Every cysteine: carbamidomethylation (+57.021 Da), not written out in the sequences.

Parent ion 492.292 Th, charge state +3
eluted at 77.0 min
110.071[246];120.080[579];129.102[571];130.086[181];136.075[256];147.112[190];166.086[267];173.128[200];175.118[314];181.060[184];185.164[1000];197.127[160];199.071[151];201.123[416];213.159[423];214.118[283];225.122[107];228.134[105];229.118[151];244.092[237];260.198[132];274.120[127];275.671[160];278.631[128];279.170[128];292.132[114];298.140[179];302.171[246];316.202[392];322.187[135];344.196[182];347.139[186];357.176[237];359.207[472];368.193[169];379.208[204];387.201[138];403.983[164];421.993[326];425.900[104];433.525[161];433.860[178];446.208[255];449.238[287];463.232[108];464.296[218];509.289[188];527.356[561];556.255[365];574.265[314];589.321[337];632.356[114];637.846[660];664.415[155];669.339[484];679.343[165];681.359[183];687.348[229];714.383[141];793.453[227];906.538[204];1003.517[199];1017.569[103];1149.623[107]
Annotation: 185.16: a2; 129.10: y1-H2O; 527.36: y5; 213.16: b2; 110.07: imm. H; 357.18: int LDQ; 793.45: y7; 906.54: y8; 147.11: y1; 509.29: y9-NH3 2+; 130.09: y1-NH3; 664.42: y6; 260.20: y2; 1149.62: y10; 1017.57: y9-NH3
Ranked matches:
  IVLDQLEHPGIIK (almost certain)
Calculated monoisotopic mass: 1473.8555 Da
Explained intensity: 28%
Neutral mass: 1473.854 Da
Order not shown by the fragments: I1-V2, D4-Q5, P9-I11

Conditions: Derived from Arabidopsis thaliana. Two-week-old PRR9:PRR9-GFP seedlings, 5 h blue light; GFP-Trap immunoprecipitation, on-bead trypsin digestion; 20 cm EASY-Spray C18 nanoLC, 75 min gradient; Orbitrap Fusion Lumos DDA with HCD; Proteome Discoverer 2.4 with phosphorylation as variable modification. Experimental condition: genotype: PRR9:PRR9-GFP transgenic; material: seedlings; treatment: blue light 40 µmol m-2 s-1; time: 5 h blue light from ZT0 (ZT5); medium: MS medium with 3% sucrose; extract: GFP-Trap immunoprecipitation of PRR9-GFP, on-bead trypsin digest. Digestion protease: trypsin. Note that the data were acquired on Orbitrap Fusion Lumos with HCD fragmentation.